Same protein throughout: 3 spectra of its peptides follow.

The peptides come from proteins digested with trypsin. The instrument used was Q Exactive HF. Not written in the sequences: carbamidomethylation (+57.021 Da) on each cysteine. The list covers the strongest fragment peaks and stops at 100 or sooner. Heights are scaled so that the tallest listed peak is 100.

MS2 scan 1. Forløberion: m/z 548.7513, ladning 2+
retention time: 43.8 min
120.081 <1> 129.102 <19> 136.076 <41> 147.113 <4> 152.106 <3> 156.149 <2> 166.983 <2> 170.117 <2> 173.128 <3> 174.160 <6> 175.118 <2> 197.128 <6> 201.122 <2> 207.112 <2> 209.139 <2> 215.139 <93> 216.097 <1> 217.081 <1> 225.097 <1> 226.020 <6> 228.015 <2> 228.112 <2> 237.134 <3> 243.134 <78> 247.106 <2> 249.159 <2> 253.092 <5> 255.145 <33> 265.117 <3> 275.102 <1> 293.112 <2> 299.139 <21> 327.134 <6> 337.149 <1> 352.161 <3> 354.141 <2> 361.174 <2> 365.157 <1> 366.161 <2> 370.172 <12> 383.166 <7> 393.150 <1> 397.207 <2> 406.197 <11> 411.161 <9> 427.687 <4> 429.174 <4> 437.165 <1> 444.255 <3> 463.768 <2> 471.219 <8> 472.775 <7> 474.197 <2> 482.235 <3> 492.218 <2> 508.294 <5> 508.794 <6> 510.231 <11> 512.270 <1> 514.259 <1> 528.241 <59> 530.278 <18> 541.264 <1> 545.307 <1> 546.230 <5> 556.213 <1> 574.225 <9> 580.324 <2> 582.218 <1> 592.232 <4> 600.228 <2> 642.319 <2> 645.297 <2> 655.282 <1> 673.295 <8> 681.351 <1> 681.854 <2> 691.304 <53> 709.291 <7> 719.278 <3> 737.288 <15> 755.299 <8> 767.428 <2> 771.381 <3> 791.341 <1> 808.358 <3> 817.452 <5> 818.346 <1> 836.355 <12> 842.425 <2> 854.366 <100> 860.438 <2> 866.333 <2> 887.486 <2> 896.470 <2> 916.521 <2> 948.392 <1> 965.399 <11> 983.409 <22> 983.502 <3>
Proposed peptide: LEYYGTDHV - 99%
Marked peaks: 136.076: Imm-Y | 215.139: a2 | 217.081: int. TD | 225.097: int. DH-CO | 237.134: y2-H2O | 243.134: b2 | 253.092: int. DH | 255.145: y2 | 265.117: int. EY-CO | 275.102: int. EY-H2O | 293.112: int. EY | 299.139: int. YY-CO | 327.134: int. YY | 337.149: y6-H2O++ | 352.161: y3-H2O | 354.141: int. TDH | 370.172: y3 | 406.197: b3 | 411.161: int. GTDH | 427.687: y7++ | 437.165: int. YGTD | 471.219: y4 | 510.231: y5-H2O | 528.241: y5 | 673.295: y6-H2O | 691.304: y6 | 836.355: y7-H2O | 854.366: y7 | 965.399: y8-H2O | 983.409: y8

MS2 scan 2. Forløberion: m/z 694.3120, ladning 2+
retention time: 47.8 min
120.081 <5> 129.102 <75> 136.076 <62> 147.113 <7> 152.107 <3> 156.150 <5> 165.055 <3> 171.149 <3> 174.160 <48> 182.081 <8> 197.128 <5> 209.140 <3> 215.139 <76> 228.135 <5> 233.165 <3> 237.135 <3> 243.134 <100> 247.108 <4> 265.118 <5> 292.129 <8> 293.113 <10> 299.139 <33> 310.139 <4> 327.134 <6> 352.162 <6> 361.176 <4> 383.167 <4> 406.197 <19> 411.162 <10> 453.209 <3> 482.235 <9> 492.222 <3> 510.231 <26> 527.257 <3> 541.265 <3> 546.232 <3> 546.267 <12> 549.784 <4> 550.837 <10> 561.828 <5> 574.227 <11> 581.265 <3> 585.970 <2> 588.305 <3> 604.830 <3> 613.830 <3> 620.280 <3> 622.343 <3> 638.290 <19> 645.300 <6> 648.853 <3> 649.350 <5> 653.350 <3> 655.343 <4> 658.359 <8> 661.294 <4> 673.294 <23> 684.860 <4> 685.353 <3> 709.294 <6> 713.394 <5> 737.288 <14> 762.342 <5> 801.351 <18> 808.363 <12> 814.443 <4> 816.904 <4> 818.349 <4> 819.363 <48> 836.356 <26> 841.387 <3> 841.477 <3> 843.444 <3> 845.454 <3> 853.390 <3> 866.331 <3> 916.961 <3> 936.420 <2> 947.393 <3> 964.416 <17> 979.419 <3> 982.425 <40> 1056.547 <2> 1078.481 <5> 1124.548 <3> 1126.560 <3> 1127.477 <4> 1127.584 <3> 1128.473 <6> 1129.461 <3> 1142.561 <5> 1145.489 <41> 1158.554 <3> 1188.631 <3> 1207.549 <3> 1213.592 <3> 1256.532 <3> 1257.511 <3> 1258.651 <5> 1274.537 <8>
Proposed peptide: LEYYGTDHVQY - 99%
Marked peaks: 136.076: Imm-Y | 182.081: y1 | 209.140: int. HV-CO | 215.139: a2 | 228.135: int. VQ | 237.135: int. HV | 243.134: b2 | 292.129: y2-H2O | 293.113: y2-NH3 | 299.139: int. YY-CO | 310.139: y2 | 327.134: int. YY | 352.162: int. DHV | 406.197: b3 | 411.162: int. GTDH | 453.209: int. TDHV | 546.267: y4 | 661.294: y5 | 762.342: y6 | 801.351: y7-H2O | 819.363: y7 | 964.416: y8-H2O | 979.419: b8 | 982.425: y8 | 1078.481: b9 | 1127.477: y9-H2O | 1128.473: y9-NH3 | 1145.489: y9 | 1256.532: y10-H2O | 1257.511: y10-NH3 | 1274.537: y10

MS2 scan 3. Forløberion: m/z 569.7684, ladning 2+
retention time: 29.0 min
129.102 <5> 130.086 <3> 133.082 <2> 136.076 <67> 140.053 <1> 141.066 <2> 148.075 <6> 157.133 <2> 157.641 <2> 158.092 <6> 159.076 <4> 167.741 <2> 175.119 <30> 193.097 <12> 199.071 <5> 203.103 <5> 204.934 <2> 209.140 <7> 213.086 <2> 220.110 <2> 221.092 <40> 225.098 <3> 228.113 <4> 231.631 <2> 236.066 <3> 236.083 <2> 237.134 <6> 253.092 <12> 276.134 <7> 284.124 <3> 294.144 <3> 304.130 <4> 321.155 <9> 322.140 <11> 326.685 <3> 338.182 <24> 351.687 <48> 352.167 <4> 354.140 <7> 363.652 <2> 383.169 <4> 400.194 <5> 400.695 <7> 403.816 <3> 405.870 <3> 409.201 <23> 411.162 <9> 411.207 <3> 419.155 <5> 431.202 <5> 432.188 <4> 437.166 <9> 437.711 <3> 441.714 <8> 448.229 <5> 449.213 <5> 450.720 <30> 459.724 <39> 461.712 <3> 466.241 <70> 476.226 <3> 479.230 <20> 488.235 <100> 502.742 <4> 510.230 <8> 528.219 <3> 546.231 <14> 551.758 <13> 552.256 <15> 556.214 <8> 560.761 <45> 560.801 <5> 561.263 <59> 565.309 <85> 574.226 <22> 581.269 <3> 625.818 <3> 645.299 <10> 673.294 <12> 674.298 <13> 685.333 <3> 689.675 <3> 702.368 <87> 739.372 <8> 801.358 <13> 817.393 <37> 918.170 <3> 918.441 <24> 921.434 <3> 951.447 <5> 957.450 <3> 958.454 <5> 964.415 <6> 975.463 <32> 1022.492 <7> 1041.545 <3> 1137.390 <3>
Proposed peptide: YGTDHVQYR - 99%
Marked peaks: 136.076: Imm-Y | 141.066: int. GT-H2O | 158.092: y1-NH3 | 159.076: int. GT | 175.119: y1 | 193.097: a2 | 209.140: int. HV-CO | 221.092: b2 | 225.098: int. DH-CO | 237.134: int. HV | 253.092: int. DH | 294.144: a3 | 304.130: b3-H2O | 321.155: y2-NH3 | 322.140: b3 | 338.182: y2 | 351.687: y5++ | 354.140: int. TDH | 400.194: y6-H2O++ | 409.201: y6++ | 411.162: int. GTDH | 419.155: b4-H2O | 437.166: b4 | 448.229: y3-H2O | 449.213: y3-NH3 | 450.720: y7-H2O++ | 459.724: y7++ | 466.241: y3 | 479.230: y8-H2O++ | 488.235: y8++ | 546.231: a5 | 556.214: b5-H2O | 560.761: precursor-H2O++ | 561.263: precursor-H2O++ isotope | 565.309: y4 | 574.226: b5 | 645.299: a6 | 673.294: b6 | 702.368: y5 | 801.358: b7 | 817.393: y6 | 918.441: y7 | 957.450: y8-H2O | 964.415: b8 | 975.463: y8

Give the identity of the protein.
Lysozyme (Lp19_1202, A0A165RVQ5, Lactiplantibacillus plantarum).

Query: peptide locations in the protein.
LEYYGTDHV (472-480), LEYYGTDHVQY (472-482), YGTDHVQYR (475-483).

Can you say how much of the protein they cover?
The protein has 757 residues and they cover 12 of them (2%).